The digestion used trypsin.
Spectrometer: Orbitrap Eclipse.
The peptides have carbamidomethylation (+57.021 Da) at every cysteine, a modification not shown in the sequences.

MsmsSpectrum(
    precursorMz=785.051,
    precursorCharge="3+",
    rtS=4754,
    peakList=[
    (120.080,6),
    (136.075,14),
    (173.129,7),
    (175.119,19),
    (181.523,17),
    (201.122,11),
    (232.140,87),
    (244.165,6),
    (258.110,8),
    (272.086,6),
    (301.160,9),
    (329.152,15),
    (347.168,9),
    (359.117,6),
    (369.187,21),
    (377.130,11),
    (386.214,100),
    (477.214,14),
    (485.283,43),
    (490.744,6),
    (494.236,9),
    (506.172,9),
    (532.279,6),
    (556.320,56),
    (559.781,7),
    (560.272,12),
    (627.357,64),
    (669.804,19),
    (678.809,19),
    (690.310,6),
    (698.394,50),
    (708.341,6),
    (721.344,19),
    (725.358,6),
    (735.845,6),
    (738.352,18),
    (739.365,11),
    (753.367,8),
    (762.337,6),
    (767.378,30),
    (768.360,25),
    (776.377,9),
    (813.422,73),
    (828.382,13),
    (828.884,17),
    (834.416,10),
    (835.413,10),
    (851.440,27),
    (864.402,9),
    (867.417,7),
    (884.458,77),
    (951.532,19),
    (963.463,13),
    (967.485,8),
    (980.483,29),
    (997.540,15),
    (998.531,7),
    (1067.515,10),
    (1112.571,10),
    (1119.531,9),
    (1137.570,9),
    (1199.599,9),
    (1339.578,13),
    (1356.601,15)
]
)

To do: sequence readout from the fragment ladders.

Precursor (3+) at m/z 785.051: neutral mass 2352.131 Da.

y ions read from the C-terminal end; the starting point is water plus a proton (19.018):
y1 175.119: +156.101 = R
y3 386.214: +211.095 = a gap, perhaps N + P
y4 485.283: +99.069 = V
y5 556.320: +71.037 = A
y6 627.357: +71.037 = A
y7 698.394: +71.037 = A
y8 813.422: +115.028 = D
y9 884.458: +71.036 = A
y10 997.540: +113.082 = L/I
y11 1112.571: +115.031 = D
y12 1199.599: +87.028 = S
Step from the final y ion to the whole peptide (MH+): 1153.54 = a gap (residues unknown)

We read the b series from the N-terminus, starting from a proton (1.007):
b 494.236: +493.229 = a gap (residues unknown)
b 738.352: +244.116 = a gap, perhaps F + P, or L/I + M
b 851.440: +113.088 = L/I
b 980.483: +129.043 = E
b 1067.515: +87.032 = S
b 1356.601: +289.086 = a gap, perhaps C(+57.02) + E

Across the two ladders, b 1067.515 to the complement of y 1199.599: 87.03 = S

From these steps alone: <gap 493.229><gap 244.116>LESSSDLADAAAV<gap 211.095>R. Read L as L or I.

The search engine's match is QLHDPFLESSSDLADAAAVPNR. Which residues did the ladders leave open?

- QLHD: calculated 493.228, observed 493.229
- PF: calculated 244.121, observed 244.116
- PN: calculated 211.096, observed 211.095
Whole peptide: calculated 2352.135 Da, measured 2352.131.

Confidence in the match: 0.99
Fragment matches:
ion	m/z
imm. F	120.080
y1	175.119
int ADA	258.110
y3-NH3	369.187
int SSSD	377.130
y3	386.214
b4-NH3	477.214
y4	485.283
b8 2+	490.744
b4	494.236
y5	556.320
y6	627.357
b12-H2O 2+	669.804
b12 2+	678.809
y7	698.394
b6	738.352
y8	813.422
b15 2+	828.382
b15 2+ M+1	828.884
b7-NH3	834.416
b7-NH3 M+1	835.413
b7	851.440
y9	884.458
b8-NH3	963.463
b8	980.483
y10	997.540
b9	1067.515
y11	1112.571
y12	1199.599
b12-NH3	1339.578
b12	1356.601